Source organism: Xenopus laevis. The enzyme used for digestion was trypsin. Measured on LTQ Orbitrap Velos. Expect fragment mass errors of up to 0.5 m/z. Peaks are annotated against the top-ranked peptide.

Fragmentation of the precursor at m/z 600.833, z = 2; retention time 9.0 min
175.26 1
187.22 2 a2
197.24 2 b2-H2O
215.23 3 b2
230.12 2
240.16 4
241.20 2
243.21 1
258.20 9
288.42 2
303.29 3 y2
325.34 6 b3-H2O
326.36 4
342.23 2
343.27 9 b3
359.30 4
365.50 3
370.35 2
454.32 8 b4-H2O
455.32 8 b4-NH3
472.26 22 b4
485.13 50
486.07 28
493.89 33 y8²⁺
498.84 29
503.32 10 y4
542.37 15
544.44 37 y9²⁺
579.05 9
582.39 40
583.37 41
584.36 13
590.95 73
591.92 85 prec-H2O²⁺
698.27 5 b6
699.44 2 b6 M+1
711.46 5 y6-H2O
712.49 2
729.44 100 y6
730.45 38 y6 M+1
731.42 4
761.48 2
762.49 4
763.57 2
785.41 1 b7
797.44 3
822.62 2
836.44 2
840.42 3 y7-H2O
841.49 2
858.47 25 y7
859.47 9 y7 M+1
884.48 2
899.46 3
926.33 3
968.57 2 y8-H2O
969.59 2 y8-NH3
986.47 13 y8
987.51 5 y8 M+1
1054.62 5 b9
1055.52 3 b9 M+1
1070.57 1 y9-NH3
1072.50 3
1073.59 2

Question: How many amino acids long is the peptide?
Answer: A total of 10 residues.

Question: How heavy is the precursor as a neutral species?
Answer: Neutral mass: 1199.651 Da; formula: (m/z − 1.00728) × 2.

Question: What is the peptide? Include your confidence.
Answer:
1. LTQEPESLRK (prob. 0.99)

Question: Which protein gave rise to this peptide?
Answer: Clathrin light chain (cltb.S, A0A8J1MQ88), residues 90 to 99; the same sequence is also encoded elsewhere (other genes: 1).

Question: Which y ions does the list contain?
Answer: y2, y4, y6, y7, y8 and y9.

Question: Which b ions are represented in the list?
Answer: b2, b3, b4, b6, b7 and b9.